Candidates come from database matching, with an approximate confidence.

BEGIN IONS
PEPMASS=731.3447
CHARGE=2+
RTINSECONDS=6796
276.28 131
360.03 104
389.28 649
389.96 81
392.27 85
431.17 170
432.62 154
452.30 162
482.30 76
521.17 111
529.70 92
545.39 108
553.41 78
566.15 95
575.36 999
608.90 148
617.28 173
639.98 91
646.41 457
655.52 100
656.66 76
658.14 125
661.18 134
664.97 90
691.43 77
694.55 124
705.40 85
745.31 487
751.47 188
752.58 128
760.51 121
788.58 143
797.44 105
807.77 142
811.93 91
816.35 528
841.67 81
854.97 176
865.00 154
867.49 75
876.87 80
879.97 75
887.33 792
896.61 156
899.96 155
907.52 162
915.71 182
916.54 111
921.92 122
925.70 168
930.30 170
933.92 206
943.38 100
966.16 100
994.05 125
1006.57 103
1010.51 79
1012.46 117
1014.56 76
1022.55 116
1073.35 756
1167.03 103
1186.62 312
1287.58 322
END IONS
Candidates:
1) [Formyl]-AEMADQAAAWLTR (90%)
Modified residues: formylation on the N-terminus | Molecular formula: C62H96N18O21S | Monoisotopic mass: 1460.6718 Da | Precursor mass error: +2.1 ppm | Bond coverage: 10 of 12 | Organism: Homo sapiens | Observed mass: 1460.675 Da | Stretches of unproven order: A1-M3
Fragment assignments:
276.28 y2 +TR
389.28 y3 +L
575.36 y4 +W
646.41 y5 +A
788.58 y7 +AA
916.54 y8 +Q
360.03 b3 +[Formyl]-AEM
431.17 b4 +A
745.31 b7 +DQA
816.35 b8 +A
887.33 b9 +A
1073.35 b10 +W
1186.62 b11 +L
1287.58 b12 +T
1014.56 y9-NH3

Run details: Sample: Homo sapiens. Plasma immunodepleted of 14 abundant proteins (MARS-14), acetone precipitated, S-Trap trypsin digestion; nanoLC (125 min gradient, C18) on Orbitrap Elite, label-free quantification with MaxQuant. Sample conditions: material: blood plasma, immunodepleted of 14 abundant proteins. The sample was digested using trypsin. Acquired on LTQ Orbitrap Elite with CID. Fragments were measured at unit resolution, so match them within 0.5 m/z.